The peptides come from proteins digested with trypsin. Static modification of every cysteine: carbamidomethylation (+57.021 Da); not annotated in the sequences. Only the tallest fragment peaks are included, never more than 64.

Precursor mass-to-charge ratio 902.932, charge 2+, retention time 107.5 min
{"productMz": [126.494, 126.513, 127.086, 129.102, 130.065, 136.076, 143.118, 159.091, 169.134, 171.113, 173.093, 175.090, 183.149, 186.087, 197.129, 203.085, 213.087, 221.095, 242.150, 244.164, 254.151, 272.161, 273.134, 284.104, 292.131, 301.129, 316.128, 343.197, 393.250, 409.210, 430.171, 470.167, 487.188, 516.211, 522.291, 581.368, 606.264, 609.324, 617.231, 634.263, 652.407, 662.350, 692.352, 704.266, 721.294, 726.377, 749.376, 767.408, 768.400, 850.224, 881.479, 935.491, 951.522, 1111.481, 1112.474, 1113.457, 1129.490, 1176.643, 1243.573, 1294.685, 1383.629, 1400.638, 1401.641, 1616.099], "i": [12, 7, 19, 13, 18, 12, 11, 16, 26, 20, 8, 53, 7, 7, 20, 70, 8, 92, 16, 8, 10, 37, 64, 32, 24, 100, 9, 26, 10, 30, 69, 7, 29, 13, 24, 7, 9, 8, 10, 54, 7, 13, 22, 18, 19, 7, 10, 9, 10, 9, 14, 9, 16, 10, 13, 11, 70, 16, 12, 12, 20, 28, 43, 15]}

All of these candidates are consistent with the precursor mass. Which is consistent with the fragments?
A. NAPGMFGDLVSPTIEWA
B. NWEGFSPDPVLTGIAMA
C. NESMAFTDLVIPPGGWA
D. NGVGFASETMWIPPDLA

B, namely NWEGFSPDPVLTGIAMA.

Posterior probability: 99%
Ion assignments:
- 301.129: b2
- 221.095: y2
- 203.085: y2-H2O
- 1129.490: b10
- 430.171: b3
- 273.134: a2
- 634.263: b5
- 1401.641: b13 M+1
- 272.161: int. LTG
- 284.104: b2-NH3
- 409.210: int. PDPV
- 487.188: b4
- 1400.638: b13
- 343.197: int. TGIA
- 169.134: int. PV-CO
- 522.291: int. PDPVL
- 292.131: y3
- 1383.629: b13-NH3
- 171.113: int. GI
- 197.129: int. PV
- 721.294: b6
- 704.266: b6-NH3
- 242.150: int. GIA
- 159.091: Imm-W
- 1112.474: b10-NH3
- 143.118: int. GI-CO
- 254.151: int. LTG-H2O
- 1111.481: b10-H2O
- 617.231: b5-NH3
- 606.264: a5
- 316.128: int. WE
- 213.087: int. PD
- 581.368: int. PVLTGI
- 470.167: b4-NH3